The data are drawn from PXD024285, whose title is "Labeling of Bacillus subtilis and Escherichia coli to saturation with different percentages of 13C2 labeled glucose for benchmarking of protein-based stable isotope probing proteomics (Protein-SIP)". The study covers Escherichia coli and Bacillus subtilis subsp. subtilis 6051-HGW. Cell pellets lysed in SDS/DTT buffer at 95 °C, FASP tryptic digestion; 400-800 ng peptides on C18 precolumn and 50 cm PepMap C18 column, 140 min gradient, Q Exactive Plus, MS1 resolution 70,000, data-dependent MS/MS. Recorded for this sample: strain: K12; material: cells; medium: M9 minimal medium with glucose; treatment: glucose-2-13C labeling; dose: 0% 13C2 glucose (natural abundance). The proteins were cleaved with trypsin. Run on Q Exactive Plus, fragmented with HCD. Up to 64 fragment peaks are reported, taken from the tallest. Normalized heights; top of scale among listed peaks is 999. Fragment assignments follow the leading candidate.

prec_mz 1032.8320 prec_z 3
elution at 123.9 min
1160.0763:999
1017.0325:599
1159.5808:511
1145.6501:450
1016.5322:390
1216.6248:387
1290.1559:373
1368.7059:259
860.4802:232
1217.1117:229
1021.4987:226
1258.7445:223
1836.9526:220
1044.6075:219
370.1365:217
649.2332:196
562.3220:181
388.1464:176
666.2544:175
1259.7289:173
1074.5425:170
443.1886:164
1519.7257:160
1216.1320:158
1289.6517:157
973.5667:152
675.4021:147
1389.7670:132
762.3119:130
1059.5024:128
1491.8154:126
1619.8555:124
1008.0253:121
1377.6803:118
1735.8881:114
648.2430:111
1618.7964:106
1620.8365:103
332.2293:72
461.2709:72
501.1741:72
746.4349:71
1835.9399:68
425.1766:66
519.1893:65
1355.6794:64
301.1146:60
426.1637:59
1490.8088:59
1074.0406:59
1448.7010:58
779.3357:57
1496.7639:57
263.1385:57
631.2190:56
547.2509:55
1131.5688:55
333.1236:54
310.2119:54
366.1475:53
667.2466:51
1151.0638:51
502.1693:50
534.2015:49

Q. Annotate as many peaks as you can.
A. {"301.11": "b_3", "332.23": "y_3", "333.12": "internal-NSM", "366.15": "internal-SMF", "370.14": "b_4-H2O", "388.15": "b_4", "461.27": "y_4", "501.17": "b_5-H2O", "519.19": "b_5", "562.32": "y_5", "648.24": "b_6-H2O", "649.23": "b_6-NH3", "666.25": "b_6", "675.40": "y_6", "746.43": "y_7", "762.31": "b_7-NH3", "779.34": "b_7", "860.48": "y_8", "973.57": "y_9", "1008.03": "y_19-NH3++", "1016.53": "y_19++", "1017.03": "y_19++ M+1", "1044.61": "y_10", "1074.04": "y_20++", "1145.65": "y_11", "1151.06": "y_22-NH3++", "1159.58": "y_22++", "1160.08": "y_22++ M+1", "1216.13": "y_23++", "1216.62": "y_23++ M+1", "1258.74": "y_12", "1289.65": "y_24++", "1290.16": "y_24++ M+1", "1389.77": "y_13", "1490.81": "y_14", "1619.86": "y_15", "1835.94": "y_17"}

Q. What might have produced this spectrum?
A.
  ADNSMFIGNDPVTDETMITALNALTEGKK, 0.99

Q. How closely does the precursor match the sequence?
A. The expected m/z is 1032.8336, making the error -1.6 ppm.